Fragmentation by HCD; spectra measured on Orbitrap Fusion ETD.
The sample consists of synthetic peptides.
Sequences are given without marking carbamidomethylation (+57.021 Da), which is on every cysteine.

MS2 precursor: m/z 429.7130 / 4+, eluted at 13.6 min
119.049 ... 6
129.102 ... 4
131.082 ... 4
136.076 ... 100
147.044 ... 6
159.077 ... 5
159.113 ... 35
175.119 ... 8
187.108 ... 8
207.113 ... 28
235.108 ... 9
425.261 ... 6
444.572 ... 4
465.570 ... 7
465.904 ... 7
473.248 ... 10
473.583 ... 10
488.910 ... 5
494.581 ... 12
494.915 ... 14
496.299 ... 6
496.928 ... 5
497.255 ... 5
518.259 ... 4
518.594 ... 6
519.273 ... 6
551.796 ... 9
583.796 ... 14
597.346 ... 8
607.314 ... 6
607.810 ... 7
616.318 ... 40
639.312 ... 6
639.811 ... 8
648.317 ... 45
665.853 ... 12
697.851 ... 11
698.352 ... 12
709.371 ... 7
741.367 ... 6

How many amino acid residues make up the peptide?
14 residues in total.

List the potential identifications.
YASVEERHM[Oxidation]TAHIR (confidence 0.99)

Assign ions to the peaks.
{"175.119": "y1+ +R", "425.261": "y3+ +HI", "496.299": "y4+ +A", "597.346": "y5+ +T", "519.273": "y8++ +RHM[Oxidation]", "583.796": "y9++ +E", "648.317": "y10++ +E", "697.851": "y11++ +V", "465.570": "y11+++", "741.367": "y12++ +S", "494.581": "y12+++", "518.259": "y13+++ +A", "235.108": "b2+ +YA", "551.796": "y9-CH4SO++", "616.318": "y10-CH4SO++", "639.312": "y10-H2O++", "665.853": "y11-CH4SO++", "709.371": "y12-CH4SO++", "207.113": "a2+", "131.082": "int. AS-CO", "159.077": "int. AS", "159.113": "int. SV-CO", "187.108": "int. SV", "136.076": "immonium Y", "465.904": "y11+++ M+1", "494.915": "y12+++ M+1", "518.594": "y13+++ M+1", "639.811": "y10-H2O++ M+1", "698.352": "y11++ M+1"}

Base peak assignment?
The peak at m/z 136.076 comes from immonium Y, that is, the immonium ion of tyrosine.

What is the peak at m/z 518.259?
Assignment for m/z 518.259: y13+++, i.e. the last 13 residues (ASVEERHMTAHIR), charge 3+.

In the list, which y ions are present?
y1, y3, y4, y5, y8, y9, y10, y11, y12 and y13.